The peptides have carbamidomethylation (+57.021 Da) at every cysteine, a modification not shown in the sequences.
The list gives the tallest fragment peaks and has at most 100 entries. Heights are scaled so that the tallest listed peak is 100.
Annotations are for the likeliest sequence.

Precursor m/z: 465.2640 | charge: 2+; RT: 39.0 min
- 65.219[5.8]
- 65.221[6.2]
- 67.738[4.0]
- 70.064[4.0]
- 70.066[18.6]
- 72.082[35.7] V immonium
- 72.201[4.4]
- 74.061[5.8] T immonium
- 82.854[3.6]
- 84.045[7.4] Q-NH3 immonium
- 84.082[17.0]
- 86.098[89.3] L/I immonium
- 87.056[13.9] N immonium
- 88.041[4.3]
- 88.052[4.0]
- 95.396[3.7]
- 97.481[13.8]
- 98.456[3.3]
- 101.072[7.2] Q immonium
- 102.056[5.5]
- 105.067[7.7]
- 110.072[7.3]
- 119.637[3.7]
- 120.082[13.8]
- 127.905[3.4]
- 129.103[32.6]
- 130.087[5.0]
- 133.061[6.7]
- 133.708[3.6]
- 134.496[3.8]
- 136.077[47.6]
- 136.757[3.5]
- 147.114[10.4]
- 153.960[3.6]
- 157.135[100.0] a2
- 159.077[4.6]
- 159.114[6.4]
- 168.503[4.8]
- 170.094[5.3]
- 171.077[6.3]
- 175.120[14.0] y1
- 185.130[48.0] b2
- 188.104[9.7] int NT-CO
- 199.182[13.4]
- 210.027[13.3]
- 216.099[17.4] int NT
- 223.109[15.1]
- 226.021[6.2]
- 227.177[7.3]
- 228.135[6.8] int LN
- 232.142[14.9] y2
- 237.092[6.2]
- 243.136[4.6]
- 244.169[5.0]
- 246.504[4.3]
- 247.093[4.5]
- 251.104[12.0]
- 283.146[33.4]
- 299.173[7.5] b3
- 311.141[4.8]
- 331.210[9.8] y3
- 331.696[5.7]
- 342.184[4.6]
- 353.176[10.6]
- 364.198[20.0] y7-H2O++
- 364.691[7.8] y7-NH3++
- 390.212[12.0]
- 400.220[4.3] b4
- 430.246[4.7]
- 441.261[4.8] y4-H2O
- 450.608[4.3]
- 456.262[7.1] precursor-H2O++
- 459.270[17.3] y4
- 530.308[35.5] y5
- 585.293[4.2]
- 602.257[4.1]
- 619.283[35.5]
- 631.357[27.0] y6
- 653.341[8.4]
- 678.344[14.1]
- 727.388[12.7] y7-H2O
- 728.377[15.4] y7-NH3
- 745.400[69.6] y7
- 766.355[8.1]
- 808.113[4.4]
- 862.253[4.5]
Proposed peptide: ALNTAQVGR
Probability correct: 99%
Runners-up: none found
Precursor mass error: +4.7 ppm | Backbone bonds with an ion: 7 of 8 | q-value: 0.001 | Order not fixed by the main ion series: A1-L2

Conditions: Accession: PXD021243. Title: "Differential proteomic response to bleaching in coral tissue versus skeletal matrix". Experimental condition: organism: Montipora capitata; material: skeletal matrix; treatment: non-bleached. The peptides result from digestion with trypsin. Mass spectrometer Q Exactive, fragmentation HCD.